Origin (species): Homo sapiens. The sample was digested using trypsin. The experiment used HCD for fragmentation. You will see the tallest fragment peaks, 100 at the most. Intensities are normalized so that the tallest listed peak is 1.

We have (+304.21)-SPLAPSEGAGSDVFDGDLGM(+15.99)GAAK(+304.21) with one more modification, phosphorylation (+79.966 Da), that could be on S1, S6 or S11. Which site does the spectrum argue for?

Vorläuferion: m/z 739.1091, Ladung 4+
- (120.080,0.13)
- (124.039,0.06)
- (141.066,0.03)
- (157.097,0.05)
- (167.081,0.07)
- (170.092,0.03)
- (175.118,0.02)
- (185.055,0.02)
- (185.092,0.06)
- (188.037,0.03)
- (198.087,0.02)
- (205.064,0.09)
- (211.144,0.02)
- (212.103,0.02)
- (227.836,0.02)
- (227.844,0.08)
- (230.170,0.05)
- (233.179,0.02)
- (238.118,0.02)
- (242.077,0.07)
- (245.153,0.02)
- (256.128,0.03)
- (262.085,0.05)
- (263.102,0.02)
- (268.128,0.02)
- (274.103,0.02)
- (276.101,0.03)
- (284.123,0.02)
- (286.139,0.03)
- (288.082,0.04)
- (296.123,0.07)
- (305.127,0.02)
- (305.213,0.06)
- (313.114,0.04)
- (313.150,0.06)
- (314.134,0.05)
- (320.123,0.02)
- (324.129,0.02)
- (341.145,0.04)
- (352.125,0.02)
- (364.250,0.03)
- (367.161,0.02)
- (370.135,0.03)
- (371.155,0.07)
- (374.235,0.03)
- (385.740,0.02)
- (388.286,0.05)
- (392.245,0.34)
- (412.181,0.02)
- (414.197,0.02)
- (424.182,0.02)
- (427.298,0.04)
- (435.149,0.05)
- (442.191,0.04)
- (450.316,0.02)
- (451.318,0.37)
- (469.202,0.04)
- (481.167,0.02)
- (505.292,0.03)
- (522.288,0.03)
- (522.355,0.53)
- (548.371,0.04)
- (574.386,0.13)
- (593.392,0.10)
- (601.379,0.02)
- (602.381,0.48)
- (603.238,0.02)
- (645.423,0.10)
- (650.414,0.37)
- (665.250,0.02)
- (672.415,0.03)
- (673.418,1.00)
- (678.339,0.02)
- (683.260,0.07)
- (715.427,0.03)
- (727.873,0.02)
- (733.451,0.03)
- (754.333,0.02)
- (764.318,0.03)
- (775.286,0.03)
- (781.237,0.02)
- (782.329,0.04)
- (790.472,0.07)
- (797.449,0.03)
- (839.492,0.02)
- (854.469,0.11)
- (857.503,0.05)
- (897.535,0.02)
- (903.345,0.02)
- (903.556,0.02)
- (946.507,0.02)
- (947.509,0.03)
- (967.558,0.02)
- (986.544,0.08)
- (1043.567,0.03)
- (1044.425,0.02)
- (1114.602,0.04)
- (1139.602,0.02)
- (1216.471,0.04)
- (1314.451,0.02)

The position is S11, as in (+304.21)-SPLAPSEGAGS(+79.97)DVFDGDLGM(+15.99)GAAK(+304.21). Take b6 at 857.503, b7 at 986.544 and b9 at 1114.602: this evidence fits S11 and not S6. Putting the modification on S11 matches b1 at 392.245, b3 at 602.381 and b4 at 673.418; putting it on S1 does not.

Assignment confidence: near certain
Peak identities: 120.080 [imm(F)], 157.097 [internal PS-CO], 167.081 [internal PS-H2O], 185.092 [internal PS], 205.064 [internal GM(+15.99)], 211.144 [internal PL], 238.118 [internal APS-H2O], 256.128 [internal APS], 262.085 [internal GM(+15.99)G], 263.102 [internal FD], 274.103 [internal SEG], 276.101 [internal M(+15.99)GA], 286.139 [internal GDL], 288.082 [internal DGD], 296.123 [internal PSE-H2O], 305.213 [cleaved tag], 314.134 [internal PSE], 320.123 [internal FDG], 364.250 [a1], 371.155 [internal PSEG], 392.245 [b1], 435.149 [internal FDGD], 442.191 [internal PSEGA], 451.318 [y1], 522.355 [y2], 574.386 [a3], 593.392 [y3], 602.381 [b3], 645.423 [a4], 650.414 [y4], 673.418 [b4], 733.451 [y5-CH4SO], 790.472 [y6-CH4SO], 797.449 [y5], 839.492 [b6-H2O], 854.469 [y6], 857.503 [b6], 903.556 [y7-CH4SO], 967.558 [y7], 986.544 [b7], 1043.567 [b8], 1114.602 [b9], 1139.602 [y9]